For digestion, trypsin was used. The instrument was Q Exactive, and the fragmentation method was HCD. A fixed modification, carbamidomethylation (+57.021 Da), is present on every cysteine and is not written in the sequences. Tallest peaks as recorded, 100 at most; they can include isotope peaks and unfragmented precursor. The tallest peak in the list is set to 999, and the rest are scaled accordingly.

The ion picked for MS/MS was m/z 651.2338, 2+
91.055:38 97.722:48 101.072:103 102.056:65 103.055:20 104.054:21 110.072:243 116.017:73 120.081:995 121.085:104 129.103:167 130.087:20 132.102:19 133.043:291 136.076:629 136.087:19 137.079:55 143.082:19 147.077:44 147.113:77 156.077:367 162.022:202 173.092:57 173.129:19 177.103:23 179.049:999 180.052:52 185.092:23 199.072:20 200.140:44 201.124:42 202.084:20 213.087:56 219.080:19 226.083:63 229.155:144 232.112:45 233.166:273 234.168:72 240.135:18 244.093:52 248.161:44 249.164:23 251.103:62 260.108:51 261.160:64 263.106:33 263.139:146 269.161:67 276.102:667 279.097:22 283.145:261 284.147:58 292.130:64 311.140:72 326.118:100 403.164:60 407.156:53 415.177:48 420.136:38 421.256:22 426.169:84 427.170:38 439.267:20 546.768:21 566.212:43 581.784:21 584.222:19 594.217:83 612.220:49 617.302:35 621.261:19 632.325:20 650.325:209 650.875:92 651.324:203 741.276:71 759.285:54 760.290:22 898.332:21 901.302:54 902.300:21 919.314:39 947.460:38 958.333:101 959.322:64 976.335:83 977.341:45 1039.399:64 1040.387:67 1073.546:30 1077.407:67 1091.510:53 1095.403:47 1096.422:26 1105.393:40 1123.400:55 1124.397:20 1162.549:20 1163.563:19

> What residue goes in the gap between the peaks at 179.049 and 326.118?
Measured gap 147.069 versus residue mass 147.068: a match to phenylalanine (F).

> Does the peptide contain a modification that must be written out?
No reportable modification.

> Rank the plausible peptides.
1. ENCAHFCGFC	99%

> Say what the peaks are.
102.056 (a1), 110.072 (imm(H)), 120.081 (imm(F)), 121.085 (imm(F) 13C), 133.043 (imm(C(cam))), 179.049 (y1), 180.052 (y1 13C), 226.083 (b2-H2O), 244.093 (b2), 326.118 (y2), 584.222 (a5), 594.217 (b5-H2O), 612.220 (b5), 741.276 (b6-H2O), 759.285 (b6), 760.290 (b6 13C), 898.332 (y7), 901.302 (b7-H2O), 902.300 (b7-H2O 13C), 919.314 (b7), 958.333 (b8-H2O), 959.322 (b8-NH3), 976.335 (b8), 977.341 (b8 13C), 1105.393 (b9-H2O), 1123.400 (b9), 1124.397 (b9 13C)

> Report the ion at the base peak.
m/z 179.049 = y1; the last residue (C), charge 1+.

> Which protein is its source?
Protein Class8-like (P0DQR8), residues 69 to 78.

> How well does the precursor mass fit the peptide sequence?
The calculated m/z is 651.2285, so the error is +8.2 ppm.